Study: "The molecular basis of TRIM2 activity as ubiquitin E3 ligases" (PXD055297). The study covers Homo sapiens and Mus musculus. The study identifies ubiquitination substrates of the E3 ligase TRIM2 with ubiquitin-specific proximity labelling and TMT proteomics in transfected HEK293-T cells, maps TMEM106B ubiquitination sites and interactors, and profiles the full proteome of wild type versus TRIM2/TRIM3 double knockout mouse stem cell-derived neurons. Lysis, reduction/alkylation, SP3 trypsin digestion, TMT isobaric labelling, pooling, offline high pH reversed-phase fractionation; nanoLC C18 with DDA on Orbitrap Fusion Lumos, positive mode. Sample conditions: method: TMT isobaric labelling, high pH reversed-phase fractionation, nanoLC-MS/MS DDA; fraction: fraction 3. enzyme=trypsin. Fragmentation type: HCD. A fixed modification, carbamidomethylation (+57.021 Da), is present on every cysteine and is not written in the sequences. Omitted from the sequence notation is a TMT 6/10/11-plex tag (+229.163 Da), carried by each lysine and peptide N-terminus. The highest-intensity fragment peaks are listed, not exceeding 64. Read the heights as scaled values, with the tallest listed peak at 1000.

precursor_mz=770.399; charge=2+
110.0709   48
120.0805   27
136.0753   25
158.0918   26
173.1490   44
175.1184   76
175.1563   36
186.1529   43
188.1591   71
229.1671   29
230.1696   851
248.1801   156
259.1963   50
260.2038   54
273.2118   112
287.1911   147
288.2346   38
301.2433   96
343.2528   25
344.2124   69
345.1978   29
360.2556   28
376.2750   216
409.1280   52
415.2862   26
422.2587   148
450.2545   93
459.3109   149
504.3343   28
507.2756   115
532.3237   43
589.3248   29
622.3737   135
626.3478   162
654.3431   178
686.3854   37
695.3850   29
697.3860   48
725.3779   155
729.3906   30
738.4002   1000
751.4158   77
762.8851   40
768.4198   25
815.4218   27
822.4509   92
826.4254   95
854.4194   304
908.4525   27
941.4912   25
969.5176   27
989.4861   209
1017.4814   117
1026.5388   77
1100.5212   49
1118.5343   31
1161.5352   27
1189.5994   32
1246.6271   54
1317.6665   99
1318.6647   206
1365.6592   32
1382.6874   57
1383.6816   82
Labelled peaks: 120.0805 (Imm-F); 136.0753 (Imm-Y); 230.1696 (whole tag); 259.1963 (a1); 287.1911 (b1); 376.2750 (y1); 422.2587 (a2); 450.2545 (b2); 459.3109 (y2-CH4SO); 507.2756 (b3); 622.3737 (y3-CH4SO); 626.3478 (a4); 654.3431 (b4); 697.3860 (a5); 725.3779 (b5); 738.4002 (parent-CH4SO++); 751.4158 (y4-CH4SO); 815.4218 (y4); 822.4509 (y5-CH4SO); 826.4254 (a6); 854.4194 (b6); 969.5176 (y6-CH4SO); 989.4861 (a7); 1017.4814 (b7); 1026.5388 (y7-CH4SO); 1100.5212 (b8-CH4SO); 1189.5994 (y8-CH4SO)
Leading candidate: GYGFAEYM(+15.99)K
Est. probability: 99%
PTMs: oxidation on M8; Calculated monoisotopic mass: 1538.7845 Da; Bond coverage: 8 of 8; Stretches of unproven order: none